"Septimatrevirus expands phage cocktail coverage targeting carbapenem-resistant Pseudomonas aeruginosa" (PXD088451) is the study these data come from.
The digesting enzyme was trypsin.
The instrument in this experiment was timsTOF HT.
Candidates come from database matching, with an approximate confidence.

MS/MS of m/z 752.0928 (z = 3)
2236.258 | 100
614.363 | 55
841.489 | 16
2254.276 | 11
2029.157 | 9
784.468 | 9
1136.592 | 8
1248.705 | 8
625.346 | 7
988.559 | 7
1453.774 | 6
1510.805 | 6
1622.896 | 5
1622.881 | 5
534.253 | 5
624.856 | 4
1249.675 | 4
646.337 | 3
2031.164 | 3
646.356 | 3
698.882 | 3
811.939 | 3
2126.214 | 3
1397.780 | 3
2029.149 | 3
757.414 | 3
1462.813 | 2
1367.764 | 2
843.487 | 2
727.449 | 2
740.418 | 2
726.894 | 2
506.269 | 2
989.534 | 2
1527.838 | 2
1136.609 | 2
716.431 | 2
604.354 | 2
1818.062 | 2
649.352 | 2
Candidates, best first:
* QPPDILKPTYIFGGIPLTQR - 0.90
Modified residues: none; Formula: C106H168N26O28; Theoretical neutral mass: 2253.2521 Da; Precursor error: +2.0 ppm; Intensity explained: 54%; From protein: Uncharacterized protein (A0A6M4B9T0); Location: 263-282; Peptide ends: one end was not made by the enzyme; Order taken from the database: P3-K7, P8-I11, P16-R20
What each peak is:
  534.253 b5-NH3
  614.363 y5
  624.856 b11-H2O++
  625.346 b11-NH3++
  646.356 b6-H2O
  698.882 b12-NH3++
  726.894 b13-H2O++
  727.449 y6
  784.468 y7
  841.489 y8
  843.487 y15-H2O++
  988.559 y9
  1136.592 b10-NH3
  1248.705 b11-H2O
  1249.675 b11-NH3
  1453.774 b13-NH3
  1462.813 y13
  1510.805 b14-NH3
  1527.838 b14
  1622.896 b15-H2O
  2029.149 y18
  2126.214 y19
  2254.276 precursor